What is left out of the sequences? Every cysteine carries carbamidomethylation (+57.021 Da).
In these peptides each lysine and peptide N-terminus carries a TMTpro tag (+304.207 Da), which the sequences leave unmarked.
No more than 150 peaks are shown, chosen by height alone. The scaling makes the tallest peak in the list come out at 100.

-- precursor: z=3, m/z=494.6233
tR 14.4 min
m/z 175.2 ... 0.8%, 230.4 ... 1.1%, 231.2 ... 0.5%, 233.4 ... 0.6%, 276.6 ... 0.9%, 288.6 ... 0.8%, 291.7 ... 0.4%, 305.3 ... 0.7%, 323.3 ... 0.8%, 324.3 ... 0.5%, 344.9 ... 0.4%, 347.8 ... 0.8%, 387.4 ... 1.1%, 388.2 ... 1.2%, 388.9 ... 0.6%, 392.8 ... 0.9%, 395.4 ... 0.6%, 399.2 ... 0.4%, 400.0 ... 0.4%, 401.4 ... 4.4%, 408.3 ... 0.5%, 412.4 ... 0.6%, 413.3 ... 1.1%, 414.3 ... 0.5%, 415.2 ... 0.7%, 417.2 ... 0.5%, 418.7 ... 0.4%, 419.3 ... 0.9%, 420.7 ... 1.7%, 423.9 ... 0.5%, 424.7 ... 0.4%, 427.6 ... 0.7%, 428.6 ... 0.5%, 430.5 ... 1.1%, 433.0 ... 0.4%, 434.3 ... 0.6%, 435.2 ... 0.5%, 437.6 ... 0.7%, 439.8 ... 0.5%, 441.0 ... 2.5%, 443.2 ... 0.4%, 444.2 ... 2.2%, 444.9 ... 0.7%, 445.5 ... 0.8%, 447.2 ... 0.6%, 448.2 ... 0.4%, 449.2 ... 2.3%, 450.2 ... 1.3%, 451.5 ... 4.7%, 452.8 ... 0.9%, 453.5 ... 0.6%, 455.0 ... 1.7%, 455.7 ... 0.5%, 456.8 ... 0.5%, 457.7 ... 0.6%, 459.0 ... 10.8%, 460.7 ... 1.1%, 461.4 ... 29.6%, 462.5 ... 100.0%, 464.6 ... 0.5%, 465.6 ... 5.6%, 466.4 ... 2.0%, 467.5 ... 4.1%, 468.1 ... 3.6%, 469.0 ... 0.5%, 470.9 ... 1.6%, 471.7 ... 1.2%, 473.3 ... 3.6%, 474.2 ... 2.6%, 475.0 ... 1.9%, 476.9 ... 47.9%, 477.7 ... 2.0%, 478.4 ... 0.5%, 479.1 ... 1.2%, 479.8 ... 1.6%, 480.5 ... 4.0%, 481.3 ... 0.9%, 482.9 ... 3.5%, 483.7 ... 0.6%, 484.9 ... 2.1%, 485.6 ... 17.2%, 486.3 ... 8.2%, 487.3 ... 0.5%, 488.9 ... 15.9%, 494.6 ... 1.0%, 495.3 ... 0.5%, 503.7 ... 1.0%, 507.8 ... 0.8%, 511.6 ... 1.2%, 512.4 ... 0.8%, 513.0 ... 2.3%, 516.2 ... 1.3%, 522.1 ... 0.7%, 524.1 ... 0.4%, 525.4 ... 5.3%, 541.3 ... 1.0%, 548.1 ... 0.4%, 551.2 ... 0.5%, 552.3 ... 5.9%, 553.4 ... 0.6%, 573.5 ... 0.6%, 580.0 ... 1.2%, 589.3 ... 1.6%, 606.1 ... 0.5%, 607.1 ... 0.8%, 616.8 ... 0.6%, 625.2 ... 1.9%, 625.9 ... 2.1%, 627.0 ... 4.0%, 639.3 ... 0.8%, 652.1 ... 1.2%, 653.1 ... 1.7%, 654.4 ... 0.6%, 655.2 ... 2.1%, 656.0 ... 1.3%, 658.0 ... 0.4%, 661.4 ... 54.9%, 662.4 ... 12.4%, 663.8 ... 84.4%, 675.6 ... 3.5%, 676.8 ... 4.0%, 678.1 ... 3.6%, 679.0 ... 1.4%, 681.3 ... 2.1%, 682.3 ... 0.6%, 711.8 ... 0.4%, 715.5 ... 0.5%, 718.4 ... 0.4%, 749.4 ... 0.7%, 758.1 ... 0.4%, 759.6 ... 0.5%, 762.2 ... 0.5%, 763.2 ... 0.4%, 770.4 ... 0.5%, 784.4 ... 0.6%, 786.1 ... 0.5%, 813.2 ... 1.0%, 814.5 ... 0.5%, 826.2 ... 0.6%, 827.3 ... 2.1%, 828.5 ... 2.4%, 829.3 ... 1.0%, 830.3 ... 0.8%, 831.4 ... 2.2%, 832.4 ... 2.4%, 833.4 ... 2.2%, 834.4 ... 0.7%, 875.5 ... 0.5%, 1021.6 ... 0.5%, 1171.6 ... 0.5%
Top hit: RPNEETK
Probability correct: 0.90
Chemical formula: C51[13C]14H110N14[15N]4O20
Theoretical neutral mass: 1480.8495 Da
Error: -1.0 ppm
Intensity explained: 29%
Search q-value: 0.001
From protein: E3 ubiquitin-protein ligase RBBP6 (RBBP6, Q7Z6E9)
Taxon: Homo sapiens
Neutral mass: 1480.848 Da
Explained peaks:
ion	m/z
y1 +K	451.5
y2 +T	552.3
y3 +E	681.3
y5^2 +NE	462.5
b1 +R	461.4
b4^2 +PNE	401.4
prec-18^3	488.9
y2 13C	553.4
y3 13C	682.3

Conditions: Organism: Homo sapiens. The sample: material: cultured cells; health: pancreatic ductal adenocarcinoma (KRAS mutant); extract: total peptides (global proteome); multiplexed conditions: SCH772984 1 uM vs vehicle (DMSO), 1 h and 24 h; fraction: 16. Protein digestion was performed with trypsin. Spectra were acquired by CID fragmentation; the instrument was Orbitrap Fusion Lumos. Fragment m/z values are accurate only to about 0.5.